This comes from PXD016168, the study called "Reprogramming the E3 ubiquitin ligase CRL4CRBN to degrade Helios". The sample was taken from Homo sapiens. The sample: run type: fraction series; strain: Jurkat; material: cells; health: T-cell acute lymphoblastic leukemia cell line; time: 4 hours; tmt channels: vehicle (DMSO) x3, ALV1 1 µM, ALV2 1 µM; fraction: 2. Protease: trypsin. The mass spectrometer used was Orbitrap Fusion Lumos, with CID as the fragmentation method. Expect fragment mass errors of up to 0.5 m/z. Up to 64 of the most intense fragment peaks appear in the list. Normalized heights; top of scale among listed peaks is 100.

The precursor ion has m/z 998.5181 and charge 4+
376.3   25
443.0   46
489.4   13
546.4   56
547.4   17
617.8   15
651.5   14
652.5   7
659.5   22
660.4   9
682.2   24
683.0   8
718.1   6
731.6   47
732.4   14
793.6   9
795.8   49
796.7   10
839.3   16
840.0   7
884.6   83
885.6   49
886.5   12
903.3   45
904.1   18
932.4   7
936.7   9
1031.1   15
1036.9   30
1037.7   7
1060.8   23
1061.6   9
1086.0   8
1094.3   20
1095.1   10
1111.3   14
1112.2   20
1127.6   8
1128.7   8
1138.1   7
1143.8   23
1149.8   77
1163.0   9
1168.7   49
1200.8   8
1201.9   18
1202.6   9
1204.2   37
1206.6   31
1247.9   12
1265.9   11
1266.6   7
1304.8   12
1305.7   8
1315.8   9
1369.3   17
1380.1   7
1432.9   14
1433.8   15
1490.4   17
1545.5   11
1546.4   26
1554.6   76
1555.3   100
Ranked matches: {"K(tmt)PPVPLDWAEVQSQGEETNASDQQNEPQLGLK(tmt)": 0.80, "(tmt)-KPPVPLDWAEVQSQGEETNASDQQNEPQLGLK(tmt)": 0.20}
These differ only in where the modification sits.
Precursor neutral mass: 3990.043 Da
Fragment assignments under the best match:
376.3   25 (y1)
443.0   46 (y6++)
489.4   13 (y2)
546.4   56 (y3)
547.4   17 (y3 13C)
617.8   15 (b9++)
651.5   14 (b4)
652.5   7 (b4 13C)
659.5   22 (y4)
660.4   9 (y4 13C)
682.2   24 (b10++)
683.0   8 (none)
718.1   6 (none)
731.6   47 (b11++)
732.4   14 (none)
793.6   9 (y12++)
795.8   49 (b12++)
796.7   10 (none)
839.3   16 (b13++)
840.0   7 (none)
884.6   83 (y6)
885.6   49 (y6 13C)
886.5   12 (none)
903.3   45 (b14++)
904.1   18 (none)
932.4   7 (none)
936.7   9 (y15++)
1031.1   15 (none)
1036.9   30 (none)
1037.7   7 (none)
1060.8   23 (b17++)
1061.6   9 (none)
1086.0   8 (none)
1094.3   20 (y18++)
1095.1   10 (none)
1111.3   14 (b18++)
1112.2   20 (none)
1127.6   8 (y8)
1128.7   8 (none)
1138.1   7 (none)
1143.8   23 (none)
1149.8   77 (none)
1163.0   9 (none)
1168.7   49 (none)
1200.8   8 (none)
1201.9   18 (y20++)
1202.6   9 (none)
1204.2   37 (none)
1206.6   31 (none)
1247.9   12 (none)
1265.9   11 (y21++)
1266.6   7 (none)
1304.8   12 (b22++)
1305.7   8 (none)
1315.8   9 (none)
1369.3   17 (none)
1380.1   7 (y23++)
1432.9   14 (b24++)
1433.8   15 (a11)
1490.4   17 (none)
1545.5   11 (b26-H2O++)
1546.4   26 (none)
1554.6   76 (b26++)
1555.3   100 (none)